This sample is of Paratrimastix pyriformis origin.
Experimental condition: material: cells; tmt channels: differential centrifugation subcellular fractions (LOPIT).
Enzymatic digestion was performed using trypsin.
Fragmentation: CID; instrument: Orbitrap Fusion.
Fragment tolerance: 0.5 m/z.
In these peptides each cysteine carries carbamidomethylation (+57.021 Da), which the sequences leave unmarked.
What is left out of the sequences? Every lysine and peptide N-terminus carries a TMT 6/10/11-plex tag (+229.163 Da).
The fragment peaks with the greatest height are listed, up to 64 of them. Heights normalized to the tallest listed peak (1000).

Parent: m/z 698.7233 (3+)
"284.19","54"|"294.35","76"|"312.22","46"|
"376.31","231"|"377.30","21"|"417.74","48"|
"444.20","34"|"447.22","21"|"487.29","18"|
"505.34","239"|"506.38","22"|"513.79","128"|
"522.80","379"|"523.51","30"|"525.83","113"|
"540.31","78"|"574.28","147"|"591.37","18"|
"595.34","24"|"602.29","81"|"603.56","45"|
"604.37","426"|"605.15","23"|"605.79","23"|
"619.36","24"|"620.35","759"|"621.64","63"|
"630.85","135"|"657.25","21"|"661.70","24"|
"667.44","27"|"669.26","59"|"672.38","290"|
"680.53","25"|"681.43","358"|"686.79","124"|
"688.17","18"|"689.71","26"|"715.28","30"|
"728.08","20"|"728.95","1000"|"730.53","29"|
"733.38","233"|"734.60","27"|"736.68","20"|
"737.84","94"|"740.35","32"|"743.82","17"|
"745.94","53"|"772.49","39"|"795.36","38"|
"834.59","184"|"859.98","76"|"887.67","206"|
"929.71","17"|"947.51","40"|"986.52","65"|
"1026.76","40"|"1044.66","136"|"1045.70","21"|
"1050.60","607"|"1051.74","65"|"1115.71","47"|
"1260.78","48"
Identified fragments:
ion	m/z
b12-H2O++	728.95
y3	620.35
b8	1050.60
b4 or y8++	604.37
y7++	522.80
b11++	681.43
b11-H2O++	672.38
y2 or b3	505.34
y4	733.38
y1	376.31
b7	887.67
y5	834.59
b9++	574.28
y7	1044.66
b10++	630.85
y7-H2O++	513.79
b8++	525.83
b12++	737.84
y3-H2O	602.29
b14++	859.98
b8 iso1	1051.74
y11++	745.94
b10	1260.78
y5++	417.74
y6	947.51
b6	772.49
b7++	444.20
y1 iso1	377.30
y7 iso1	1045.70
Candidates:
1. AFGVPADYPLTLDEK, probability 99%
Molecular formula: C92[13C]8H154N18[15N]2O28 | Cleavages seen: 9 of 14 | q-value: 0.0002 | Protein match: Ectonucleoside triphosphate diphosphohydrolase 1 (PAPYR_5745, A0ABQ8UH14) | Protein positions: 488-502 | Stretches of unproven order: A1-V4, P5-A6, D13-E14